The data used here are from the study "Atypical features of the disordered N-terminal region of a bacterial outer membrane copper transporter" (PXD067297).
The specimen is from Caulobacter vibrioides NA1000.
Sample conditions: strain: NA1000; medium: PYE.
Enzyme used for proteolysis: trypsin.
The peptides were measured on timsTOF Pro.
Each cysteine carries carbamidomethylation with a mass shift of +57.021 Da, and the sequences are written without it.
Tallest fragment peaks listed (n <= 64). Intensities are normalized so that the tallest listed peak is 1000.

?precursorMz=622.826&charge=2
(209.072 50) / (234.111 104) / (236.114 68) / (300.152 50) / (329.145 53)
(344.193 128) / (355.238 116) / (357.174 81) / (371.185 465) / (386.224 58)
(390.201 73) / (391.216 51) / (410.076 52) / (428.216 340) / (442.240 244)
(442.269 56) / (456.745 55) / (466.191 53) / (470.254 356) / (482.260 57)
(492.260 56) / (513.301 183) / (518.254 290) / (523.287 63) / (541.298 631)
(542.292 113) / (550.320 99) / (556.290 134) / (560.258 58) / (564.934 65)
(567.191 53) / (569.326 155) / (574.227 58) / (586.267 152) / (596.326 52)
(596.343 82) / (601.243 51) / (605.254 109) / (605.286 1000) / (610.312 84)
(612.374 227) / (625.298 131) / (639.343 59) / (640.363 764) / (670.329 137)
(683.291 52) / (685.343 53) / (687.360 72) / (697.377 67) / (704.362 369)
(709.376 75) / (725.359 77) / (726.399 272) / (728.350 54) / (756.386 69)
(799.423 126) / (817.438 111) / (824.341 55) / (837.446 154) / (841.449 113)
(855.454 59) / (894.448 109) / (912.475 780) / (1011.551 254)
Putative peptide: AVADALVSQGVSQ (prob. 99%)
Theoretical neutral mass: 1243.6408 Da
Intensity explained: 54%
Bonds covered: 8 of 12
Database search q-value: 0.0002
Protein's organism: Caulobacter vibrioides
Observed mass: 1243.637 Da
Residues whose order the peaks leave open: A1-D4, S12-Q13
Identified fragments:
m/z 234.111: y2
m/z 300.152: internal-DAL
m/z 357.174: b4
m/z 390.201: y4
m/z 428.216: b5
m/z 513.301: a6
m/z 518.254: y5
m/z 523.287: b6-H2O
m/z 541.298: b6
m/z 605.286: y6
m/z 640.363: b7
m/z 704.362: y7
m/z 709.376: b8-H2O
m/z 799.423: y8-H2O
m/z 817.438: y8
m/z 837.446: b9-H2O
m/z 855.454: b9
m/z 912.475: b10
m/z 1011.551: b11